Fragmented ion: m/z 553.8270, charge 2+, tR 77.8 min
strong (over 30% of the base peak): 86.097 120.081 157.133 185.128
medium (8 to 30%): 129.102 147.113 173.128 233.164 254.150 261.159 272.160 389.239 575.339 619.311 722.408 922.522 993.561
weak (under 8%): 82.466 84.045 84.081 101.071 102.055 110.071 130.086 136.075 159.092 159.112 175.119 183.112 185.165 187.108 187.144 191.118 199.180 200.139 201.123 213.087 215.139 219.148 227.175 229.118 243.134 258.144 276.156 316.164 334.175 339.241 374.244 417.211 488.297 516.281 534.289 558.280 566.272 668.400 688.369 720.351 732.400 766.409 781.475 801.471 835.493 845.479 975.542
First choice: IASLFSVIEK
Confidence in the match: 0.99
Modifications: none
Molecular formula: C52H87N11O15
Calculated mass: 1105.6383 Da
Precursor mass error: +1.0 ppm
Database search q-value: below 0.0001
Organism: Nasonia vitripennis
Neutral mass: 1105.639 Da
Order not fixed by the main ion series: S6-V7
What each peak is: y1 +K 147.113, y2 +E 276.156, y3 +I 389.239, y5 +SV 575.339, y6 +F 722.408, y7 +L 835.493, y8 +S 922.522, y9 +A 993.561, b2 +IA 185.128, b3 +S 272.160, y1-H2O 129.102, y1-NH3 130.086, y2-H2O 258.144, y9-H2O 975.542, b3-H2O 254.150, a2 157.133, internal SV-CO 159.112, internal SL-CO 173.128, internal SL-H2O 183.112, internal SV 187.108, internal SL 201.123, internal IE-CO 215.139, internal LF-CO 233.164, internal IE 243.134, internal LF 261.159, internal FSV-H2O 316.164, internal FSV 334.175, Imm-E-H2O 84.045, Imm-K-NH3 84.081, Imm-L/I 86.097, Imm-E 102.055, Imm-F 120.081

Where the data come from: Sample: Nasonia vitripennis. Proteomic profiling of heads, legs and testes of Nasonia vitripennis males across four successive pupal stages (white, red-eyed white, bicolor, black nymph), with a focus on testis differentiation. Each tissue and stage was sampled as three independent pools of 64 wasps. Proteins were digested with trypsin. The experiment used Q Exactive HF as its mass spectrometer.